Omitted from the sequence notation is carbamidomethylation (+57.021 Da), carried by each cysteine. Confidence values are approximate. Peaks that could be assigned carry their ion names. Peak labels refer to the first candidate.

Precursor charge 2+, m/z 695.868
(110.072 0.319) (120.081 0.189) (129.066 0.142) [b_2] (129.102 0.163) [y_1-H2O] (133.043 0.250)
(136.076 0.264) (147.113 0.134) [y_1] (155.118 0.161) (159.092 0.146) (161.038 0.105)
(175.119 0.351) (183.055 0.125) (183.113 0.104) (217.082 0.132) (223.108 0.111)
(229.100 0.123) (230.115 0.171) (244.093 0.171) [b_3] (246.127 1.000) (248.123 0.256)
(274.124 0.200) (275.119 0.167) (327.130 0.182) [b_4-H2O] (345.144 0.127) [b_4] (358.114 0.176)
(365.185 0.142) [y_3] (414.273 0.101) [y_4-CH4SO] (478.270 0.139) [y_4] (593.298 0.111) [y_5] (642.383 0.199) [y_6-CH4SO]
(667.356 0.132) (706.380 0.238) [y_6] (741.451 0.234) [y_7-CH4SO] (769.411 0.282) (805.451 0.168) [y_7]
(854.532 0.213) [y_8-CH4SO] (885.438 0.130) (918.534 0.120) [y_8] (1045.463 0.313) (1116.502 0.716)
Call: AGDTQLVLDLM[+15.9949]AK
P(correct): 99%
Modifications: oxidation on M11; Formula: C59H103N15O21S; Calculated monoisotopic mass: 1389.7174 Da; Explained intensity: 30%; Backbone bonds with an ion: 10 of 12; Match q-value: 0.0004; Order taken from the database: A1-G2, M11-A12

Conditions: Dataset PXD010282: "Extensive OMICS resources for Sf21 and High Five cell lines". The study's record names Spodoptera frugiperda and Trichoplusia ni. The digest was prepared with trypsin. Peaks come from MaxQuant's processed lists, in which most multiply charged fragments are given as 1+.